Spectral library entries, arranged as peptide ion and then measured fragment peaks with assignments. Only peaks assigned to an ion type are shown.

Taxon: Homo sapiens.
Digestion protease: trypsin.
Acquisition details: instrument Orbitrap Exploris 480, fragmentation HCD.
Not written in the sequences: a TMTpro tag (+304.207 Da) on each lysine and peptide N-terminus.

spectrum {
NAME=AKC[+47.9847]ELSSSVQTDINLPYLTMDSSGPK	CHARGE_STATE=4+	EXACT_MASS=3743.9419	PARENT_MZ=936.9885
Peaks
136.076 | 12 <Imm-Y>; 201.124 | 7 <int(LS)>; 215.139 | 8 <int(LT)>; 217.082 | 6 <int(TD)>; 228.135 | 12 <int(VQ)>; 233.129 | 36 <int(PY-CO)>; 261.124 | 40 <int(PY)>; 274.690 | 10 <y2²⁺>; 305.215 | 24 <intact tag>; 327.130 | 7 <int(QTD-H2O)>;
343.162 | 7 <int(DIN)>; 345.141 | 11 <int(QTD)>; 374.208 | 16 <int(LPY)>; 376.252 | 36 <b1>; 404.781 | 60 <b2²⁺>; 444.209 | 7 <int(VQTD)>; 451.320 | 27 <y1>; 475.255 | 9 <int(PYLT)>; 480.278 | 31 <b3²⁺>; 544.799 | 100 <b4²⁺>;
548.373 | 74 <y2>; 584.304 | 5 <int(KC[+47.9847])>; 601.341 | 33 <b5²⁺>; 605.394 | 57 <y3>; 635.852 | 21 <b6-H2O²⁺>; 644.856 | 16 <b6²⁺>; 692.426 | 26 <y4>; 713.346 | 6 <int(KC[+47.9847]E)>; 721.324 | 6 <int(PYLTMD)>; 779.459 | 29 <y5>;
808.554 | 18 <b2>; 894.486 | 22 <y6>; 1025.525 | 13 <y7>; 1088.589 | 24 <b4>; 1126.575 | 16 <y8>; 1173.682 | 6 <a5>; 1201.675 | 18 <b5>; 1288.709 | 6 <b6>; 1499.774 | 10 <y11>
}
Certainty: probable, 90%